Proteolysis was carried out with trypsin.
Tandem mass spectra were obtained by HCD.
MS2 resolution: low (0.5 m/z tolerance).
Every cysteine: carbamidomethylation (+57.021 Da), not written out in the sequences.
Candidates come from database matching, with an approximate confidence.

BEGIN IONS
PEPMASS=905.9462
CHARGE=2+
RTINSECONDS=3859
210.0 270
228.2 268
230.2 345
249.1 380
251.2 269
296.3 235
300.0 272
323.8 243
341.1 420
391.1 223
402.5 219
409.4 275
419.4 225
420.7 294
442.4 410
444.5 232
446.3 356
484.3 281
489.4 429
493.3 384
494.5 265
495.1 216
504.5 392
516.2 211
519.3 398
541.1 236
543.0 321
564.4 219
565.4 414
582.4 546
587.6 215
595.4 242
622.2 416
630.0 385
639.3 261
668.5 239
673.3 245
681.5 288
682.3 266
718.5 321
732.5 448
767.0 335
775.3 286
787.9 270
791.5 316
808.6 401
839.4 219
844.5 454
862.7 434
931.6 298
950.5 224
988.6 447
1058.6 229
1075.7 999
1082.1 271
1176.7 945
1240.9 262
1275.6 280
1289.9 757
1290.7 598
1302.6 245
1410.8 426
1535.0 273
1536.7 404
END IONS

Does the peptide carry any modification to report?
No, nothing to report.

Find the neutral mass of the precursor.
The m/z less the proton mass (1.00728), all multiplied by 2, is 1809.878 Da.

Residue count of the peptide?
Its length is 17 residues.

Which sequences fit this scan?
#1 IYSGTLTSGSYVYNASK 99%

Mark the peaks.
[(1075.7, "y10"), (1176.7, "y11"), (1289.9, "y12"), (1290.7, "y12 iso1"), (582.4, "y5"), (844.5, "y7"), (988.6, "y9"), (249.1, "a2"), (718.5, "b7-H2O"), (931.6, "y8"), (681.5, "y6"), (1535.0, "y15"), (1058.6, "y10-NH3"), (419.4, "y4"), (564.4, "y5-H2O"), (495.1, "y9++")]

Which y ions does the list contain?
y4, y5, y6, y7, y8, y9, y10, y11, y12 and y15.

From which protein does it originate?
Elongation factor G (fusA, Q9RXK5), residues 338 to 354.

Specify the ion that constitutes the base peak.
That's y10 at m/z 1075.7, in other words the last 10 residues (SGSYVYNASK), charge 1+.

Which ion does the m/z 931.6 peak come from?
You are looking at y8 at m/z 931.6, which corresponds to the last 8 residues (SYVYNASK), charge 1+.